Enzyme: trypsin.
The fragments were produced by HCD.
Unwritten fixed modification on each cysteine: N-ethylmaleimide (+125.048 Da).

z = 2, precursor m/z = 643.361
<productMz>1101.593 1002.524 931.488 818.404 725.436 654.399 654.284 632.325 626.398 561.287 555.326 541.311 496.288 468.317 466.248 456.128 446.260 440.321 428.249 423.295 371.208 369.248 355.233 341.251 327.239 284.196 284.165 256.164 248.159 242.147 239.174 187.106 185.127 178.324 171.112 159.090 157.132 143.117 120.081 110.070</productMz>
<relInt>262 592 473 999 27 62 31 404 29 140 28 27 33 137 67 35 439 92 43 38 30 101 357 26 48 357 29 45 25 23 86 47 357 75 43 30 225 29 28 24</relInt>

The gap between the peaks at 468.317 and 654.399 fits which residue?
Gap: 186.082 | Match: tryptophan (W) | Residue mass: 186.079

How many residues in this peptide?
12 residues.

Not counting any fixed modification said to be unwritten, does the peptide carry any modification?
No modification to report.

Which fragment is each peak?
818.404 y7 | 1002.524 y9 | 931.488 y8 | 446.260 y4 | 632.325 y6 | 185.127 b2 | 284.196 b3 | 355.233 b4 | 1101.593 y10 | 157.132 a2 | 561.287 y5 | 468.317 b5 | 440.321 a5 | 466.248 y8(2+) | 654.399 b6 | 327.239 a4 | 171.112 int VA | 428.249 y4-H2O | 159.090 imm W | 371.208 int ALW | 626.398 a6 | 143.117 int VA-CO | 725.436 b7 | 248.159 y2

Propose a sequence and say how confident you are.
ALVALWADPTTK (0.99)

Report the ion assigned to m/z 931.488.
m/z 931.488 is assigned as y8, that is, the last 8 residues (LWADPTTK), charge 1+.